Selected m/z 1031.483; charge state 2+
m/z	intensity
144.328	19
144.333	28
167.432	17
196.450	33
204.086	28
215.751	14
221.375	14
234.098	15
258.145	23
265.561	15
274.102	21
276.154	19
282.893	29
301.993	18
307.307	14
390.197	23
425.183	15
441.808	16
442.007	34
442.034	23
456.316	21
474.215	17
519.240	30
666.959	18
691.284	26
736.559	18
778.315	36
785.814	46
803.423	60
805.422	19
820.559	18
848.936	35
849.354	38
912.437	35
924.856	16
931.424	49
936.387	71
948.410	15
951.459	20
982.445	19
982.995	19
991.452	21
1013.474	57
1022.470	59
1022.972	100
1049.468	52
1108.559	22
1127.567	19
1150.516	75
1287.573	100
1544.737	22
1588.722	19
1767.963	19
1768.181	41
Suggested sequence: VTSGESTLHTISASGDENEK
Est. probability: 0.99
Modifications: none
Calculated mass: 2060.9498 Da
Matched intensity: 53%
Bonds covered: 12 of 19
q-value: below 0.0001
Organism: Sparus aurata
Measured neutral mass: 2060.951 Da
Residues the ladder does not order: V1-T2, S3-E5, S6-L8, G15-D16, E19-K20
Explained peaks:
1022.972  precursor-NH3^2+
1287.573  y12
1150.516  y11
936.387  y9
1022.470  precursor-H2O^2+
1013.474  b10
1049.468  y10
931.424  y18^2+
849.354  y8
778.315  y7
912.437  b9
519.240  y4
691.284  y6
390.197  y3
258.145  y2-H2O
1108.559  b11-H2O
274.102  internal SGE
276.154  y2
1588.722  y15
474.215  b5

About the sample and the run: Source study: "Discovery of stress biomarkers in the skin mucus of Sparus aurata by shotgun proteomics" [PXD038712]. The specimen is from Sparus aurata. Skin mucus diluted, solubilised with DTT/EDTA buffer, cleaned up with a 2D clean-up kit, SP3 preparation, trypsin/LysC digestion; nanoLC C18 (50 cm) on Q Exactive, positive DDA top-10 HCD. Experimental condition: material: skin mucus; treatment: hypoxia. Proteins were subjected to digestion with trypsin. The spectra were recorded on Q Exactive.